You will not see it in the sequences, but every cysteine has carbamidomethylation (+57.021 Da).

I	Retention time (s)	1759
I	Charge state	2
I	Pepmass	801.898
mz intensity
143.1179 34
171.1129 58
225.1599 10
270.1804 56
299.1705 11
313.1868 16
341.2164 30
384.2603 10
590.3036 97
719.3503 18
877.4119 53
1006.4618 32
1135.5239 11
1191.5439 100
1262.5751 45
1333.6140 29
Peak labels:
590.3036: y5
719.3503: y6 +E
877.4119: y8 +SA
1006.4618: y9 +E
1191.5439: y11 +GQ
1262.5751: y12 +A
1333.6140: y13 +A
171.1129: b2 +GI
270.1804: b3 +V
341.2164: b4 +A
143.1179: a2
299.1705: internal VAAG
Top hit: GIVAAGQESAEPNFGR [99%]
Mods: none
Monoisotopic mass: 1601.7798 Da
Matched intensity: 92%
Residues whose order the peaks leave open: G1-I2, G6-Q7, S9-A10, P12-R16

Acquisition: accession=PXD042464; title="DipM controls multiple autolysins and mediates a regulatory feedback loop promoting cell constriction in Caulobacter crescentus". Species: Caulobacter vibrioides. Sample conditions: strain: NA1000 derivative; material: cells; extract: anti-FLAG co-immunoprecipitation after formaldehyde crosslinking. Proteins were cut into peptides with trypsin. Setup: Q Exactive Plus, HCD.